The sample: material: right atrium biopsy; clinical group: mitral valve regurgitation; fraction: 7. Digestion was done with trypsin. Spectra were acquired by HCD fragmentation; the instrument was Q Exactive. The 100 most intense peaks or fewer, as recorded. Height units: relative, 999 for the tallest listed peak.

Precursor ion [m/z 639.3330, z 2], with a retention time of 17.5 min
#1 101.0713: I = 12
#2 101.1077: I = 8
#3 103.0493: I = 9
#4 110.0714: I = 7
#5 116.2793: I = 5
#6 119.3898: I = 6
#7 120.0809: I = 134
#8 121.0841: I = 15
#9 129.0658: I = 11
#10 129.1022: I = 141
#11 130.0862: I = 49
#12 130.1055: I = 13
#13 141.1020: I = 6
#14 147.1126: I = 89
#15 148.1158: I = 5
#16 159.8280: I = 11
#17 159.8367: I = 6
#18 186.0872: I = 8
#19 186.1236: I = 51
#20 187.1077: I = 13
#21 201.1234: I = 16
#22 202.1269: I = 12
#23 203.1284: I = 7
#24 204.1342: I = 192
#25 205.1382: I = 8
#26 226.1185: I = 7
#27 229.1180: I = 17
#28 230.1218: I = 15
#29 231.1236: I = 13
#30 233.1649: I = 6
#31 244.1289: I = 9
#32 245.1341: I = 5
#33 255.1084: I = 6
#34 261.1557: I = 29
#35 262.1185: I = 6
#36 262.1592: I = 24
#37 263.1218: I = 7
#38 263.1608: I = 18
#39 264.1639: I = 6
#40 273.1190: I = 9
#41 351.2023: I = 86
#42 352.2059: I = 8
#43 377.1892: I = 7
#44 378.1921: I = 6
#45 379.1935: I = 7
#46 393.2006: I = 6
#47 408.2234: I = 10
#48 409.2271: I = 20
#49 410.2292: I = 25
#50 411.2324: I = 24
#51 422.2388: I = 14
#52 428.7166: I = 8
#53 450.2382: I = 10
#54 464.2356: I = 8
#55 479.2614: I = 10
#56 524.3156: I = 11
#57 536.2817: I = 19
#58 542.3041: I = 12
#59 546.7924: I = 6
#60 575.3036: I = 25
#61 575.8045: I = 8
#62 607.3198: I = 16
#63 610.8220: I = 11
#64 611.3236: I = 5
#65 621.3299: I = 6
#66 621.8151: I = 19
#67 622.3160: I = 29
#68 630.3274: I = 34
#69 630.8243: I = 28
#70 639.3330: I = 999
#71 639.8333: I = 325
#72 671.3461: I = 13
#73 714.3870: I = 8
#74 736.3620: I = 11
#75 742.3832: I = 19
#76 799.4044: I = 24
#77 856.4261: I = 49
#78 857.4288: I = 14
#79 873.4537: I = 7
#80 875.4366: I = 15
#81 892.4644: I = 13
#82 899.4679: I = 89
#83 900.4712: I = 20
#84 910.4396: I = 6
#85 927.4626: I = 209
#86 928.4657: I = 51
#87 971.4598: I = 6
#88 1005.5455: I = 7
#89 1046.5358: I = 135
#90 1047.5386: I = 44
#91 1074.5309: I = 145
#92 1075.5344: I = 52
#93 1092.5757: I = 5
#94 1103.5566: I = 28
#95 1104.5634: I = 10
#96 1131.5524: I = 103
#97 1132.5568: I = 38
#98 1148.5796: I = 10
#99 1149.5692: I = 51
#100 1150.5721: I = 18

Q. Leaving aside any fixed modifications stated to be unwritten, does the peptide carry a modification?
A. Nope.

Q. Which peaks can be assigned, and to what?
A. y1 (147.1126) | y2 (204.1342) | y3 (351.2023) | y4 (422.2388) | y5 (479.2614) | y6 (536.2817) | y7 (607.3198) | y8 (736.3620) | y9 (892.4644) | y10 (1005.5455) | y11 (1092.5757) | y11^2 (546.7924) | y12^2 (575.3036) | y13^2 (610.8220) | b2 (129.0658) | b3 (186.0872) | b4 (273.1190) | b6 (542.3041) | b7 (671.3461) | b8 (742.3832) | b9 (799.4044) | b10 (856.4261) | b10^2 (428.7166) | b11 (927.4626) | b11^2 (464.2356) | b12 (1074.5309) | b13 (1131.5524) | y1-H2O (129.1022) | y1-NH3 (130.0862) | y2-H2O (186.1236) | y2-NH3 (187.1077) | y9-NH3 (875.4366) | b4-H2O (255.1084) | b11-NH3 (910.4396) | a2 (101.0713) | a8 (714.3870) | a11 (899.4679) | a12 (1046.5358) | a13 (1103.5566) | precursor-H2O^2 (630.3274) | precursor^2 (639.3330) | int. SI (201.1234) | K immonium (101.1077) | F immonium (120.0809) | F immonium iso1 (121.0841) | y1-H2O iso1 (130.1055) | y1 iso1 (148.1158) | y2 iso1 (205.1382) | y3 iso1 (352.2059) | y12^2 iso1 (575.8045) | y13^2 iso1 (611.3236) | precursor-H2O^2 iso1 (630.8243) | precursor^2 iso1 (639.8333) | b10 iso1 (857.4288) | a11 iso1 (900.4712) | b11 iso1 (928.4657) | a12 iso1 (1047.5386) | b12 iso1 (1075.5344) | a13 iso1 (1104.5634) | b13 iso1 (1132.5568)

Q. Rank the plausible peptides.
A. GAGSIREAGGAFGK (0.99)

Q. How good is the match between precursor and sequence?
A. The error is -0.7 ppm, given a calculated m/z of 639.3335.

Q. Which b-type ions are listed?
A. b2, b3, b4, b6, b7, b8, b9, b10, b11, b12 and b13.

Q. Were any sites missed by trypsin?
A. n = 1; after R6.